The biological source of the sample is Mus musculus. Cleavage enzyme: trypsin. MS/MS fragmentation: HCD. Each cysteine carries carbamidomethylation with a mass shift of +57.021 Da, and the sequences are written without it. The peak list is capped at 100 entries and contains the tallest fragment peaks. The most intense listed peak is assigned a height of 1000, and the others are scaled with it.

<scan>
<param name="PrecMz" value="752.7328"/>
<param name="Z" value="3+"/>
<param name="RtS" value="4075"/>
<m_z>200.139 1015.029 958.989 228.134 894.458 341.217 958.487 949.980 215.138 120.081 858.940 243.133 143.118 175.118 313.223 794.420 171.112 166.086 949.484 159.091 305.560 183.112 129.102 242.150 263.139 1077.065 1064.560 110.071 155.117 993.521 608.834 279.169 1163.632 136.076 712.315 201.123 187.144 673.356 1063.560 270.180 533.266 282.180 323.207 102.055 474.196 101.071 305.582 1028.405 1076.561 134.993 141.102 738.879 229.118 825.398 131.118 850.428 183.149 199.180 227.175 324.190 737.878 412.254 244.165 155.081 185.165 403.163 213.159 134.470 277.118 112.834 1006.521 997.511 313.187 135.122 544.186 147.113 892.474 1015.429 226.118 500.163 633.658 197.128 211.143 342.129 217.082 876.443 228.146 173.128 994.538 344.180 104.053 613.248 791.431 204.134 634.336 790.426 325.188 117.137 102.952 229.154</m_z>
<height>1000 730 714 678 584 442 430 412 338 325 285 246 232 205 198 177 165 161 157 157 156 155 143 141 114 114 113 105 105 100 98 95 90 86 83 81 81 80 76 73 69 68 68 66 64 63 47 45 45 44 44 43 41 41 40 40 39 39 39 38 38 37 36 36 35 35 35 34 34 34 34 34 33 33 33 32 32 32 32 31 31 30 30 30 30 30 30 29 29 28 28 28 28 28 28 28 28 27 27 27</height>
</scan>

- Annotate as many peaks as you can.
  immonium Q (101.071) | immonium E (102.055) | y1 (175.118) | internal TL-CO (187.144) | internal TL-H2O (197.128) | internal LL-CO (199.180) | a2 (200.139) | internal TL (215.138) | internal LL (227.175) | b2 (228.134) | internal RA (228.146) | internal LQ (242.150) | internal EI (243.133) | internal LQA (313.187) | a3 (313.223) | b3-H2O (323.207) | b3-NH3 (324.190) | b3 (341.217) | internal TLE (344.180) | y4 (533.266) | y10^2 (608.834) | y11^2 (673.356) | y12^2 (737.878) | y13^2 (794.420) | y14-NH3^2 (850.428) | y14^2 (858.940) | y7 (876.443) | y15^2 (894.458) | y16-H2O^2 (949.484) | y16-NH3^2 (949.980) | y16^2 (958.487) | y16^2 isotope (958.989) | y17-NH3^2 (1006.521) | y17^2 (1015.029)

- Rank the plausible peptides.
  1. NLLQAEIEELRATLEQTER, probability 99%